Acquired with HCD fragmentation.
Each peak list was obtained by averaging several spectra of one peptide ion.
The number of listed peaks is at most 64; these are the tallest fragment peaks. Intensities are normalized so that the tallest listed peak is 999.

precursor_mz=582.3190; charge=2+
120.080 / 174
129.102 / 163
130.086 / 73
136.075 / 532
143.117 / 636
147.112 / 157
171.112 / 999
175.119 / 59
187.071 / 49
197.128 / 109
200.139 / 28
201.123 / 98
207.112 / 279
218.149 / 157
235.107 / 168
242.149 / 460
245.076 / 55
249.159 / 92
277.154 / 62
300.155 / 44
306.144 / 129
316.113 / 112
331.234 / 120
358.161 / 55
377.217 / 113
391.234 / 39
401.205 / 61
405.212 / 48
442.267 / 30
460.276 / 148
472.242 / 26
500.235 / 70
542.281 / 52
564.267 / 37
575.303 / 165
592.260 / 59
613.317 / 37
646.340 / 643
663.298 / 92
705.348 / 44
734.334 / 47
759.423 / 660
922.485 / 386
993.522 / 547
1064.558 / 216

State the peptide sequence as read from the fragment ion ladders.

Precursor m/z 582.3190, charge 2+, neutral mass 1162.623 Da.

Stepping through the y ions from the C-terminus, beginning from water plus a proton (19.018):
y1 147.112: +128.094 = K
y2 218.149: +71.037 = A
y3 331.234: +113.085 = L/I
y4 460.276: +129.042 = E
y5 575.303: +115.027 = D
y6 646.340: +71.037 = A
y7 759.423: +113.083 = L/I
y8 922.485: +163.062 = Y
y9 993.522: +71.037 = A
y10 1064.558: +71.036 = A
What is left from the last y ion to MH+: 99.07 = V

b series, N-terminal end first, starting from the mass of a proton (1.007):
b2 171.112: +170.105 = a gap consistent with A + V, or G + L/I
b3 242.149: +71.037 = A
b4 405.212: +163.063 = Y

The matched sequence, VAAYLADEIAK, has a theoretical mass of 1162.623 Da. The ladders do not distinguish L from I.

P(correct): 0.99
Peak assignments: 171.112 (b2), 759.423 (y7), 646.340 (y6), 143.117 (a2), 993.522 (y9), 136.075 (imm Y), 242.149 (b3), 922.485 (y8), 207.112 (int AY-CO), 1064.558 (y10), 235.107 (int AY), 575.303 (y5), 129.102 (y1-H2O), 218.149 (y2), 147.112 (y1), 460.276 (y4), 306.144 (int AAY), 331.234 (y3), 377.217 (a4), 316.113 (int ADE), 201.123 (y2-NH3), 249.159 (int YL-CO), 130.086 (y1-NH3), 277.154 (int YL), 245.076 (int DE), 358.161 (int DEI), 187.071 (int AD), 405.212 (b4), 300.155 (int LAD), 442.267 (y4-H2O), 200.139 (y2-H2O)